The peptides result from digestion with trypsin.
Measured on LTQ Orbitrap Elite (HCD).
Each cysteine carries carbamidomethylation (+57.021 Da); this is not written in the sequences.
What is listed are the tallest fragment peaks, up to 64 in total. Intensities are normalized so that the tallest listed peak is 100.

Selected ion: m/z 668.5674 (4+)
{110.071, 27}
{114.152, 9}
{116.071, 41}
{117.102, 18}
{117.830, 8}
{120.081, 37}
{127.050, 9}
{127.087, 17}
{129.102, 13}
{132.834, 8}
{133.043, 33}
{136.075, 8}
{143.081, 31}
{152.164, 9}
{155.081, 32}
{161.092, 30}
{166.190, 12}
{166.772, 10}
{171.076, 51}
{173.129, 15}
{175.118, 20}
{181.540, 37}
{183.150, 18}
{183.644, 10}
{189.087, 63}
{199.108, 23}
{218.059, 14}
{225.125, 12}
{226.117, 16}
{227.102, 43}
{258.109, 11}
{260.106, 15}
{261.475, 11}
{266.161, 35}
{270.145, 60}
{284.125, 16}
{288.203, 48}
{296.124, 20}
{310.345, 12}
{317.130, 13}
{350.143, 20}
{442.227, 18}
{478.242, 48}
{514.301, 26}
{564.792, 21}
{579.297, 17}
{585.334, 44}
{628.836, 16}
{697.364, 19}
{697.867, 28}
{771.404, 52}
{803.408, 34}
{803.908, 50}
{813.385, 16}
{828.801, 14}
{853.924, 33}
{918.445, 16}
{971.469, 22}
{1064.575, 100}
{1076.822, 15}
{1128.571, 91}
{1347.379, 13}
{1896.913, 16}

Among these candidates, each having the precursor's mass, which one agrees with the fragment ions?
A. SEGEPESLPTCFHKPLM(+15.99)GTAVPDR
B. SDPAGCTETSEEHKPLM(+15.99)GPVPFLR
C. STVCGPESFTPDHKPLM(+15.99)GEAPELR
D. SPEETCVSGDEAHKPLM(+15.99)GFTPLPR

C fits best.

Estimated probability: 99%
Explained peaks: 175.12 [y1], 288.20 [y2], 514.30 [y4], 585.33 [y5], 771.40 [y7], 918.45 [y8], 1128.57 [y10], 564.79 [y10(2+)], 628.84 [y11(2+)], 697.36 [y12(2+)], 803.41 [y14(2+)], 853.92 [y15(2+)], 189.09 [b2], 1064.58 [y10-64], 171.08 [b2-18], 270.15 [b3-18], 161.09 [a2], 127.09 [int. GP-28], 155.08 [int. GP], 199.11 [int. TP], 218.06 [int. CG], 227.10 [int. PE], 258.11 [int. GEA], 260.11 [int. VC], 266.16 [int. HK], 284.13 [int. GPE], 317.13 [int. VCG], 350.14 [int. PDH], 478.24 [int. PDHK], 110.07 [imm. H], 120.08 [imm. F], 133.04 [imm. C(cam)], 697.87 [y12(2+) isotope], 803.91 [y14(2+) isotope]